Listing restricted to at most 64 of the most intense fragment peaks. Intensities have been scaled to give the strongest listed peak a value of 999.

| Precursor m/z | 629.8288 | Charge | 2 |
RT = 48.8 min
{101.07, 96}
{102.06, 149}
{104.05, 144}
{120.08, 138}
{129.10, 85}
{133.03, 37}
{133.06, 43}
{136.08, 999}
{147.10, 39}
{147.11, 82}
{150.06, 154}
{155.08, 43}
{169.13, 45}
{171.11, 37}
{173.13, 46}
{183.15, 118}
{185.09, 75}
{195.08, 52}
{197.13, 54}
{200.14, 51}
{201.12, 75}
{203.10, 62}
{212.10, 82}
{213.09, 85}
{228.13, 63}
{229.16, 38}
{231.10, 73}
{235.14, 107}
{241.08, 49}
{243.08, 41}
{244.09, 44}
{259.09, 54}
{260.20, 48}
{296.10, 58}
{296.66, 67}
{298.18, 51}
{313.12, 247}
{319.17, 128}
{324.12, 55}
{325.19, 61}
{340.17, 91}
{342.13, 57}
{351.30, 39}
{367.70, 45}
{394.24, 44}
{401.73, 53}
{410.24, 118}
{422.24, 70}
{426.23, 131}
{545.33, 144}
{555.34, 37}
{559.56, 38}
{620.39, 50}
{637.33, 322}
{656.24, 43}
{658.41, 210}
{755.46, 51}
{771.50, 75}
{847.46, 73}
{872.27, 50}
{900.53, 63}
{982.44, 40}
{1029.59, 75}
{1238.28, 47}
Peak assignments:
mz,ion
150.06,y1 +M
313.12,y2 +Y
298.18,b3 +TPV
426.23,b4 +Q
637.33,b6 +PN
171.11,a2
325.19,internal-PVQ
422.24,internal-PVQP
101.07,imm. Q
104.05,imm. M
136.08,imm. Y
First choice: TPVQPNPIVYM
Assignment confidence: near certain, 99%
Next best: nothing close
Mods: none; Matched intensity: 39%; Protein: NADH dehydrogenase [ubiquinone] 1 beta subcomplex subunit 10 (NDUFB10, O96000); Position in protein: 17-27; Peptide ends: one end was not made by the enzyme

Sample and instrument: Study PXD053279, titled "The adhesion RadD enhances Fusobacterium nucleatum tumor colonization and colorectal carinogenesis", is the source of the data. Biological source: Homo sapiens. Recorded for this sample: strain: HCT116 (prey membrane proteins); material: streptavidin pull-down eluate; genotype: wild type F. nucleatum bait; treatment: bait: biotinylated F. nucleatum membrane proteins. Proteolysis was carried out with trypsin. Spectra were acquired by HCD fragmentation; the instrument was Q Exactive HF.